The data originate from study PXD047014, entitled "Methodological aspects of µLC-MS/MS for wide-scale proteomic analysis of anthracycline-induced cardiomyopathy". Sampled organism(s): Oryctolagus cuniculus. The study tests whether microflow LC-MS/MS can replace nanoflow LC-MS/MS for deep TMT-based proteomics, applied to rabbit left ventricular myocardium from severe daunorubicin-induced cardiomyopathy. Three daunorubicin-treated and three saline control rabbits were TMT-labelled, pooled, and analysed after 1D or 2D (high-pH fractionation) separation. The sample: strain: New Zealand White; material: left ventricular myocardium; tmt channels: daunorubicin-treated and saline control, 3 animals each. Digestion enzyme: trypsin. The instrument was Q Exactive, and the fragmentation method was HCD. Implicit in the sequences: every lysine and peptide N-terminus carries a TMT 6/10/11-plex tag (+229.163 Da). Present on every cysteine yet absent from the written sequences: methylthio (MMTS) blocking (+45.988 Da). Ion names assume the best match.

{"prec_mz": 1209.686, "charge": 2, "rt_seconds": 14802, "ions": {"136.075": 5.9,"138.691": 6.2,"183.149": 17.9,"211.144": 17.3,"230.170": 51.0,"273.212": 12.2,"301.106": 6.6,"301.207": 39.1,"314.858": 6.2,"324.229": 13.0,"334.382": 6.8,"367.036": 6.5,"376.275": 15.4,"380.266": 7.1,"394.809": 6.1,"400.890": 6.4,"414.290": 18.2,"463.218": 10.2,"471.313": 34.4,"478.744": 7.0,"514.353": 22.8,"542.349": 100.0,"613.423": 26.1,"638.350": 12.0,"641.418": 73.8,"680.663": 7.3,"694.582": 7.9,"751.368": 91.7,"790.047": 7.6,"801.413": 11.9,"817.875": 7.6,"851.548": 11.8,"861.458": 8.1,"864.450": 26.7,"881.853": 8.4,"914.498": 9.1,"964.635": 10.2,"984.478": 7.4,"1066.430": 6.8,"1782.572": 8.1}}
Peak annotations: 542.349 (b4) | 751.368 (y4) | 641.418 (b5) | 230.170 (intact tag) | 301.207 (b1) | 471.313 (b3) | 864.450 (y5) | 613.423 (a5) | 514.353 (a4) | 414.290 (b2) | 183.149 (internal-PL-CO) | 211.144 (internal-PL) | 376.275 (y1) | 324.229 (internal-PLI) | 273.212 (a1) | 638.350 (internal-PLIQGE) | 851.548 (b7) | 964.635 (b8) | 463.218 (internal-GEYI) | 136.075 (imm. Y)
Peptide: AIGAVPLIQGEYIIPCEK (99%)
PTMs: only the fixed ones
Calculated mass: 2417.3468 Da
Matched intensity: 80%
Cleavages seen: 10 of 17
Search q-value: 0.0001
Protein's organism: Oryctolagus cuniculus
Measured neutral mass: 2417.357 Da